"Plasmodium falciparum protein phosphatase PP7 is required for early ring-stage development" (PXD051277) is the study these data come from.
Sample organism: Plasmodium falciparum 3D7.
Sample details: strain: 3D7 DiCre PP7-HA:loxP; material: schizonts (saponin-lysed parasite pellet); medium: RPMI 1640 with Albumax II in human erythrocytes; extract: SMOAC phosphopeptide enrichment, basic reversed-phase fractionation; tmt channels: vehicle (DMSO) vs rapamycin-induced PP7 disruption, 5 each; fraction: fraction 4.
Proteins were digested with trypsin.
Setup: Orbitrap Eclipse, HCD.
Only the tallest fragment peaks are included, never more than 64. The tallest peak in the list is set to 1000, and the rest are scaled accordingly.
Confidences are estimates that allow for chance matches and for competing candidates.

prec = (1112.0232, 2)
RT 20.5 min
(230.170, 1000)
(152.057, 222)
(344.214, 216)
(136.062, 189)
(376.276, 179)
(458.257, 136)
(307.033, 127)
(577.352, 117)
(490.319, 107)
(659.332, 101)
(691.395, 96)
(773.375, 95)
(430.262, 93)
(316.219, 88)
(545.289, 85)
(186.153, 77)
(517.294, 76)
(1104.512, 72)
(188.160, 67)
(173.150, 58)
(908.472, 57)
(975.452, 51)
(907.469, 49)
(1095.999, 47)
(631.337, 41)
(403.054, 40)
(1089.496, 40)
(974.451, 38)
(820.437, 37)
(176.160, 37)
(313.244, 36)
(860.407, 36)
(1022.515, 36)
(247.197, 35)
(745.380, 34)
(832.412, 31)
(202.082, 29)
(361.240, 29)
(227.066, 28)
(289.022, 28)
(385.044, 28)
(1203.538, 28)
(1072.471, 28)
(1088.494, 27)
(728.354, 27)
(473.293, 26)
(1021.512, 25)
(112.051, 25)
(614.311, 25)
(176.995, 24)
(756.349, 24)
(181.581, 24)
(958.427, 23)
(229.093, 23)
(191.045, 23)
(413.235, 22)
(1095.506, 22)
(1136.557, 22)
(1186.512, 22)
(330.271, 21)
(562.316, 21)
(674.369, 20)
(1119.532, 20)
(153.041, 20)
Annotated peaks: 376.276 is y1 +K[TMT6plex], 490.319 is y2 +N, 577.352 is y3 +S, 691.395 is y4 +N, 820.437 is y5 +E, 907.469 is y6 +S, 1021.512 is y7 +N, 344.214 is b1 +[TMT6plex]-N, 458.257 is b2 +N, 545.289 is b3 +S, 659.332 is b4 +N, 773.375 is b5 +N, 860.407 is b6 +S, 974.451 is b7 +N, 1088.494 is b8 +N, 473.293 is y2-NH3, 674.369 is y4-NH3, 756.349 is b5-NH3, 316.219 is a1, 430.262 is a2, 517.294 is a3, 631.337 is a4, 745.380 is a5, 832.412 is a6, 230.170 is whole tag
Rank 1: [TMT6plex]-NNSNNSNNNNSENSNK[TMT6plex], 99%
Modifications: a TMT 6/10/11-plex tag on the N-terminus and a TMT 6/10/11-plex tag on K16
Calculated monoisotopic mass: 2222.0314 Da
Mass error: +0.2 ppm
From protein: histidine--tRNA ligase (PF3D7_1445100, Q8IL22)
Protein positions: 993-1008
Taxon: Plasmodium falciparum
Observed mass: 2222.032 Da
Order not fixed by the main ion series: none